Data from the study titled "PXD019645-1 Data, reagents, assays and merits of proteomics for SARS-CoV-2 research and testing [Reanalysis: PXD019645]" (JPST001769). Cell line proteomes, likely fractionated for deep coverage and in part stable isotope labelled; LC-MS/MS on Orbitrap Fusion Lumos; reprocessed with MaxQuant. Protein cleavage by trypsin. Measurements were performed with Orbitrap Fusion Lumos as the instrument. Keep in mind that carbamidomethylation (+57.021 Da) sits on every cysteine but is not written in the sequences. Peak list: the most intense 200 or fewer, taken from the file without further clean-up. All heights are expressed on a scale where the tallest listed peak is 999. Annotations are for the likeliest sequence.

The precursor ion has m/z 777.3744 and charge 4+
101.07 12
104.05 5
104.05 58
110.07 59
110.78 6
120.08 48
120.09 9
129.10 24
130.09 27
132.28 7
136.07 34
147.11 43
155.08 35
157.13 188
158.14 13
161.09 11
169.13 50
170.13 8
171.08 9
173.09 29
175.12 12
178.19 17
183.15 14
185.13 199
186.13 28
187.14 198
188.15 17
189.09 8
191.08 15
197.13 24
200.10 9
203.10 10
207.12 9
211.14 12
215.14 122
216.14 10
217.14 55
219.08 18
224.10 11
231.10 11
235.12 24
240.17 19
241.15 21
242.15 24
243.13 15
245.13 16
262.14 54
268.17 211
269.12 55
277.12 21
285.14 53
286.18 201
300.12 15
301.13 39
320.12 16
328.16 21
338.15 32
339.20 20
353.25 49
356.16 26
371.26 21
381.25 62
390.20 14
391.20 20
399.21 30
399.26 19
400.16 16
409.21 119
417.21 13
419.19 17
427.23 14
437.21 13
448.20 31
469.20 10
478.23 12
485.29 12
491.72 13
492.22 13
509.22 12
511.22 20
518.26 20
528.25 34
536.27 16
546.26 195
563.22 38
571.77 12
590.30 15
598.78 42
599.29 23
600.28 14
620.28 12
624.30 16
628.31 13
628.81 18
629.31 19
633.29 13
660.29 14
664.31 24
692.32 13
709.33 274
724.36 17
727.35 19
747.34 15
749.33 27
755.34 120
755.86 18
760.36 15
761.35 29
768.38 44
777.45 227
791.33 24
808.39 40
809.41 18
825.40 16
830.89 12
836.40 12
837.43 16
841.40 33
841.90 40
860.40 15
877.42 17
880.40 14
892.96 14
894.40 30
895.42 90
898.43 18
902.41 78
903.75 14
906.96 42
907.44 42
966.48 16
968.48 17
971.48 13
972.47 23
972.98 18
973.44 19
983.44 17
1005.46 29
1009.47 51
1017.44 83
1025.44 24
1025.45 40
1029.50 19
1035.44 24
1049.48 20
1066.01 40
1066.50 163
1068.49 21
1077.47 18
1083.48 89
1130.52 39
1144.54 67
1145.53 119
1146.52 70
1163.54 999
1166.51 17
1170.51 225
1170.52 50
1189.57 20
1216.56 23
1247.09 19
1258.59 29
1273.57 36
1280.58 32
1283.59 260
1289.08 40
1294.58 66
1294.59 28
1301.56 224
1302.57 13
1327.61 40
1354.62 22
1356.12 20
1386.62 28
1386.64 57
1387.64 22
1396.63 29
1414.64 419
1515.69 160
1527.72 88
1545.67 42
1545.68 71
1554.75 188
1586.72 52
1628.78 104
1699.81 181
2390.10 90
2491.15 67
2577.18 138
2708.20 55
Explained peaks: Imm-M = 104.05 | Imm-H = 110.07 | Imm-F = 120.08 | y1-H2O = 129.10 | y1-NH3 = 130.09 | Imm-Y = 136.07 | y1 = 147.11 | internal PG = 155.08 | a2 = 157.13 | a2 isotope = 158.14 | internal ST-CO = 161.09 | internal ST-H2O = 171.08 | internal AT = 173.09 | b2 = 185.13 | b2 isotope = 186.13 | internal TL-CO = 187.14 | internal TL-CO isotope = 188.15 | internal ST = 189.09 | internal MS-CO = 191.08 | internal TL-H2O = 197.13 | internal TE-CO = 203.10 | internal PH-CO = 207.12 | internal TL = 215.14 | internal TL isotope = 216.14 | internal LM-CO = 217.14 | internal MS = 219.08 | internal TE = 231.10 | internal PH = 235.12 | internal EL = 243.13 | internal LM = 245.13 | y2 = 262.14 | b3-H2O = 268.17 | internal PGN = 269.12 | internal FE = 277.12 | internal HF = 285.14 | b3 = 286.18 | internal YH = 301.13 | internal PGNS = 356.16 | a4 = 371.26 | b4-H2O = 381.25 | internal FEL = 390.20 | y3-H2O = 391.20 | internal LMPG = 399.21 | b4 = 399.26 | internal HFD = 400.16 | y3 = 409.21 | internal ATLM = 417.21 | y4-H2O = 528.25 | y4 = 546.26 | internal YHFD = 563.22 | y5 = 709.33 | y6 = 808.39 | b15-H2O^2+ = 841.40 | b15-NH3^2+ = 841.90 | y7-H2O = 877.42 | y7 = 895.42 | b16-NH3^2+ = 898.43 | y15-NH3^2+ = 902.41 | b16^2+ = 906.96 | b17^2+ = 972.47 | y8 = 1009.47 | y9-NH3 = 1049.48 | y18^2+ = 1066.01 | y9 = 1066.50 | y19^2+ = 1130.52 | y10-H2O = 1145.53 | y10-H2O isotope = 1146.52 | y10 = 1163.54 | b11 = 1189.57 | y22-NH3^2+ = 1280.58 | y22^2+ = 1289.08 | y11 = 1294.58 | y23^2+ = 1354.62 | b25-NH3^2+ = 1414.64 | b15 = 1699.81 | y22 = 2577.18 | y23 = 2708.20
Proposed peptide: LATLMSTEEGRPHFELMPGNSVYHFDK (prob. 99%)
Modifications: none
Formula: C138H208N36O42S2
Error: -0.1 ppm
Cleavages seen: 19 of 26
Neutral mass: 3105.468 Da